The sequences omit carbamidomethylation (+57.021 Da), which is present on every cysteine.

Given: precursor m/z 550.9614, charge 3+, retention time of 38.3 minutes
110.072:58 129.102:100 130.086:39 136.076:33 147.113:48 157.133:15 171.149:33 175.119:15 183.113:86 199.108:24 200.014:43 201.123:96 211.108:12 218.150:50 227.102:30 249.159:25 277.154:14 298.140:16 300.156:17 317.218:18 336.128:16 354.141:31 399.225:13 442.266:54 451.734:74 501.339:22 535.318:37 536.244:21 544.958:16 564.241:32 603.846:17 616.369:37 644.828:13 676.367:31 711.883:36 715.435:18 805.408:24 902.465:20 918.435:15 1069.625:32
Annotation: Imm-H (110.072) | y1-H2O (129.102) | y1-NH3 (130.086) | y1 (147.113) | internal-PE-CO (199.108) | a2 (201.123) | b2-H2O (211.108) | y2 (218.150) | internal-PE (227.102) | b3-H2O (298.140) | internal-DAL (300.156) | y3 (317.218) | internal-SEH-H2O (336.128) | internal-SEH (354.141) | internal-VDAL (399.225) | y5 (501.339) | y10++ (535.318) | parent-H2O+++ (544.958) | b5-H2O (564.241) | y11++ (603.846) | y6 (616.369) | y13++ (711.883) | y7 (715.435) | b8-H2O (918.435) | y10 (1069.625)
Shortlist:
- EVSEHPEKVDALVAK (99%)
PTMs: none | Formula: C72H119N19O25 | Precursor mass error: -0.0 ppm | Share of listed intensity explained: 62% | Bond coverage: 9 of 14 | Protein match: 12 kDa hemolymph protein c (Q7YWD6) | Position in protein: 88-102 | Organism: Tenebrio molitor | Observed mass: 1649.862 Da | Stretches of unproven order: E1-V2, S3-E4, P6-K8, A11-L12

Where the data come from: Taxon: Tenebrio molitor. The sample: material: ovary; time: 1 days post-eclosion. The digestion used trypsin. MS/MS on Q Exactive HF, fragmentation by HCD.